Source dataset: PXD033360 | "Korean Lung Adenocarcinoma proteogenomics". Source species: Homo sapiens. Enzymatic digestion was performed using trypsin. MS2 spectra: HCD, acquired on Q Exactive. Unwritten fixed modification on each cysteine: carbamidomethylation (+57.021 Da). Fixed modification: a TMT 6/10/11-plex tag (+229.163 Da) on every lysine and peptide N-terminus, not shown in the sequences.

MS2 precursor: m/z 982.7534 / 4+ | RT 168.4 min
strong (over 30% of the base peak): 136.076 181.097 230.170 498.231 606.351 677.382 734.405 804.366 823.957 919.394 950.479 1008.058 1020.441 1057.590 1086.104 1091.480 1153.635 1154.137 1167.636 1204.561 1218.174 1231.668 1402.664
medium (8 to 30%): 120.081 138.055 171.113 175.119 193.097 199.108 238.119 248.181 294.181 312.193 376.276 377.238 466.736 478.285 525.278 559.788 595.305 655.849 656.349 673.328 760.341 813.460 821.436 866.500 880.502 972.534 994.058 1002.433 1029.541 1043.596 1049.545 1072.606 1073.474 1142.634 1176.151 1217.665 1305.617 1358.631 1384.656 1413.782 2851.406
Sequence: FTQAGSEVSALLGRIPSAVGYQPTLATDM(ox)GTMQER [65%] / FTQAGSEVSALLGRIPSAVGYQPTLATDMGTM(ox)QER [35%]
Species: Homo sapiens | Neutral mass: 3926.984 Da
Explained peaks for the leading candidate: 1086.104 (b20++); 1402.664 (y13-CH4SO+); 804.366 (y7-CH4SO+); 1008.058 (b18++); 136.076 (Y immonium); 230.170 (tag ion); 1091.480 (y10-CH4SO+); 950.479 (b7+); 1167.636 (b21++); 1020.441 (y9-CH4SO+); 823.957 (b14++); 1057.590 (b19++); 1231.668 (b22++); 606.351 (b3+); 677.382 (b4+); 919.394 (y8-CH4SO+); 734.405 (b5+); 1204.561 (y11-CH4SO+); 880.502 (b15++); 972.534 (b17++); 175.119 (y1+); 821.436 (b6+); 377.238 (b1+); 1049.545 (b8+); 1305.617 (y12-CH4SO+); 294.181 (PTL-H2O internal); 312.193 (PTL internal); 1413.782 (b26-H2O++); 120.081 (F immonium); 478.285 (b2+)